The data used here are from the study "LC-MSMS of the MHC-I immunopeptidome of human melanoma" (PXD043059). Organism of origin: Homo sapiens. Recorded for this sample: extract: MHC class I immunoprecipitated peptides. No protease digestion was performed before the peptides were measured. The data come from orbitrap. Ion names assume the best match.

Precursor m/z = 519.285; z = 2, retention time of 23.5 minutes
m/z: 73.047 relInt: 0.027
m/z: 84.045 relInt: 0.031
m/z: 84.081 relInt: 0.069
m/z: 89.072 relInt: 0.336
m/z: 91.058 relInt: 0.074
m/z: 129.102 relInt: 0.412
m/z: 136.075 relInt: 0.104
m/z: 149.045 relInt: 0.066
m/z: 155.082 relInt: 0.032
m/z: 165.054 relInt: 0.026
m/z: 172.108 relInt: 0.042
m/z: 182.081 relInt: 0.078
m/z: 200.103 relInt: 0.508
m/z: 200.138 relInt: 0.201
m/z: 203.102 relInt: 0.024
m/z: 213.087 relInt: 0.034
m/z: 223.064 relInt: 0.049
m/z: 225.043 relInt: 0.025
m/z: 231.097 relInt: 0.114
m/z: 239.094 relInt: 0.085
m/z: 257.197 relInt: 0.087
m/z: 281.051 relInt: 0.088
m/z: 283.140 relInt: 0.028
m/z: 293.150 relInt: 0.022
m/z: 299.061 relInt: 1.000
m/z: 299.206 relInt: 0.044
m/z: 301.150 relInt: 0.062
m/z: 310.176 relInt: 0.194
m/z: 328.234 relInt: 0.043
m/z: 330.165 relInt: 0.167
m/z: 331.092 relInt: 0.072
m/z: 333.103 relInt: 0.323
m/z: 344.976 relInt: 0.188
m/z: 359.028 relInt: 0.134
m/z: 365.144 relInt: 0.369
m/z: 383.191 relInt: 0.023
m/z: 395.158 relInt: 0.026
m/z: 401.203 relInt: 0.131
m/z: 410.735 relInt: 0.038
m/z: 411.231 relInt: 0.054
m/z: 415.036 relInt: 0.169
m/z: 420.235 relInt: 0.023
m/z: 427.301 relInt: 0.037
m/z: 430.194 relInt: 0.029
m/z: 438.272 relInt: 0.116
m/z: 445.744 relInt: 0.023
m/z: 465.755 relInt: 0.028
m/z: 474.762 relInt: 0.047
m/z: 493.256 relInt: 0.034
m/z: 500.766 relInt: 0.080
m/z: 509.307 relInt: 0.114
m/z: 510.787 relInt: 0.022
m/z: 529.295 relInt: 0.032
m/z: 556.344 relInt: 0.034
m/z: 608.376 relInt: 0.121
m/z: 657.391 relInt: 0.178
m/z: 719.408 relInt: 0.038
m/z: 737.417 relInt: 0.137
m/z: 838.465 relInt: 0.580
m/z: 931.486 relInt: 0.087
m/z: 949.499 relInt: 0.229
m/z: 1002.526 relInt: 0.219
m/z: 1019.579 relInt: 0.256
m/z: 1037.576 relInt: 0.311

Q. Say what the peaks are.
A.
182.081 → y1
310.176 → y2
438.272 → y3
509.307 → y4
608.376 → y5
737.417 → y6
838.465 → y7
200.103 → b2
301.150 → b3
430.194 → b4
293.150 → y2-NH3
719.408 → y6-H2O
410.735 → y7-H2O 2+
949.499 → y8-NH3
474.762 → y8-H2O 2+
283.140 → b3-H2O
420.235 → b8-NH3 2+
172.108 → a2
299.206 → int. VAK
328.234 → int. AKK
330.165 → int. TEV
401.203 → int. TEVA
427.301 → int. VAKK
84.045 → Imm-E-H2O
84.081 → Imm-K-NH3
136.075 → Imm-Y

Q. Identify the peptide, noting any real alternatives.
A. AQTEVAKKY, confident, 99%

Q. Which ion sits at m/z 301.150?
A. Peak m/z 301.150 -> b3: the first 3 residues (AQT), charge 1+.

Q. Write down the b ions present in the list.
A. b2, b3 and b4.